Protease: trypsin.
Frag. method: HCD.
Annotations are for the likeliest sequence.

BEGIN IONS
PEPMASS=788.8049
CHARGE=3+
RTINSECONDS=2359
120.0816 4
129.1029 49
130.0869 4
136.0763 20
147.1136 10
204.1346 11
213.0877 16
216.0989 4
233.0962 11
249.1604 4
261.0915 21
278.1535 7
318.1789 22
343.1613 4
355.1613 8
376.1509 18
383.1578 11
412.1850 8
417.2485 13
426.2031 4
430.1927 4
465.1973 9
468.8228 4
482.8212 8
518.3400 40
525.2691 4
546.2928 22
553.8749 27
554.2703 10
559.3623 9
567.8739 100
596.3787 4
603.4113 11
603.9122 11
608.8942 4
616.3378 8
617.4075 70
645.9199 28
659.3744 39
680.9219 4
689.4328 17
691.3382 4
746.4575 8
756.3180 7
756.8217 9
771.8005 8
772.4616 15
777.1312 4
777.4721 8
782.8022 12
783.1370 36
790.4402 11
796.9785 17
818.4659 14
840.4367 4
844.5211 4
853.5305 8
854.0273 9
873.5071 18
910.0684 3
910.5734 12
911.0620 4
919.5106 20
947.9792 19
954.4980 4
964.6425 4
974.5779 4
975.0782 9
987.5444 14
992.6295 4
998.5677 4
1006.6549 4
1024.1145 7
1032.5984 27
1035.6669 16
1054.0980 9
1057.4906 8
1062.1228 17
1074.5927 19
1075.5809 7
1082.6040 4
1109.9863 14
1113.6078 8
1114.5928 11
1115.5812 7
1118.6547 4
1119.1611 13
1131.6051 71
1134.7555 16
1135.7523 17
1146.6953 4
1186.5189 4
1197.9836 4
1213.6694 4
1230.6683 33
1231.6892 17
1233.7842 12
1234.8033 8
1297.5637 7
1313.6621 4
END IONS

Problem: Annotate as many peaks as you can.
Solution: 129.1029 [y1-H2O], 130.0869 [y1-NH3], 147.1136 [y1], 204.1346 [y2], 216.0989 [NT internal], 318.1789 [y3], 343.1613 [EVN internal], 417.2485 [y4], 482.8212 [b8 2+], 518.3400 [b9 2+], 546.2928 [y5], 559.3623 [b10-NH3 2+], 567.8739 [b10 2+], 608.8942 [b11-NH3 2+], 617.4075 [b11 2+], 645.9199 [b12 2+], 659.3744 [y6], 680.9219 [b13-NH3 2+], 689.4328 [b13 2+], 746.4575 [b14 2+], 772.4616 [y7], 782.8022 [parent-H2O 3+], 783.1370 [parent-NH3 3+], 796.9785 [b15 2+], 844.5211 [b16-H2O 2+], 853.5305 [b16 2+], 854.0273 [b16 2+ isotope], 873.5071 [y8], 910.0684 [b17 2+], 964.6425 [b8], 974.5779 [b18 2+], 987.5444 [y9], 1024.1145 [b19 2+], 1035.6669 [b9], 1062.1228 [y20 2+], 1074.5927 [y10], 1113.6078 [y11-H2O], 1114.5928 [y11-NH3], 1118.6547 [y21 2+], 1131.6051 [y11], 1134.7555 [b10], 1135.7523 [b10 isotope], 1230.6683 [y12], 1233.7842 [b11]

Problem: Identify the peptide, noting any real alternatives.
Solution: {"KIKDRLPLAVVGSNTIIEVNGK": 0.99}